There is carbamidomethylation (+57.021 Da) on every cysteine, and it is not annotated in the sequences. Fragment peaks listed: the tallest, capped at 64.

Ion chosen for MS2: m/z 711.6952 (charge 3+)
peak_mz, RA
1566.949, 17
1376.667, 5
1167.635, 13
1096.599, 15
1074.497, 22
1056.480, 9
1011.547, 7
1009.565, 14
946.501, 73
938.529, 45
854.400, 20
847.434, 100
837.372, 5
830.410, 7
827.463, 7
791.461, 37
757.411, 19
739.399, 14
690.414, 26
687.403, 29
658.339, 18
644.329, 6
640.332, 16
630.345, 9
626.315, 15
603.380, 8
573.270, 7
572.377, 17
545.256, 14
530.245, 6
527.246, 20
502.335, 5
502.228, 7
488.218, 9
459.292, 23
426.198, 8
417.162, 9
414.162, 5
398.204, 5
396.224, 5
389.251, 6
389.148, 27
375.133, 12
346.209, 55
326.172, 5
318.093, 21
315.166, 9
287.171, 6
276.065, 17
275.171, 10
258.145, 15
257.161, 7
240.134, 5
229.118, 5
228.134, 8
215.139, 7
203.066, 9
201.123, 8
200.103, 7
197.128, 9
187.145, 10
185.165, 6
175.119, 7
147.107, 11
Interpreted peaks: 275.171 [y2 +QK], 346.209 [y3 +A], 459.292 [y4 +I], 572.377 [y5 +L], 687.403 [y6 +D], 847.434 [y7 +C], 946.501 [y8 +V], 1376.667 [y12], 215.139 [b2 +IT], 545.256 [b6], 658.339 [b7 +L], 757.411 [b8 +V], 1074.497 [b11 +SDD], 257.161 [y2-H2O], 258.145 [y2-NH3], 830.410 [y7-NH3], 197.128 [b2-H2O], 326.172 [b3-H2O], 527.246 [b6-H2O], 640.332 [b7-H2O], 739.399 [b8-H2O], 1056.480 [b11-H2O], 187.145 [a2], 630.345 [a7], 200.103 [internal AQ], 201.123 [internal DI-CO], 203.066 [internal SD], 228.134 [internal GGL], 229.118 [internal DI], 276.065 [internal CD], 315.166 [internal SGGL], 318.093 [internal SDD], 375.133 [internal VCD], 389.148 [internal CDL], 417.162 [internal VSDD], 488.218 [internal DIVC]
Candidate peptides: {"ITESGGLVSDDIVCDLIAQK": "99%"}
PTMs: only the fixed ones
Calculated monoisotopic mass: 2132.0671 Da
Matched intensity: 67%
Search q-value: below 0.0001
Observed mass: 2132.064 Da

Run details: Taxonomy: Schistosoma mansoni. Sample details: material: esophageal fragment; time: adult, 45 days after mouse infection. The protein sample was treated with trypsin for digestion.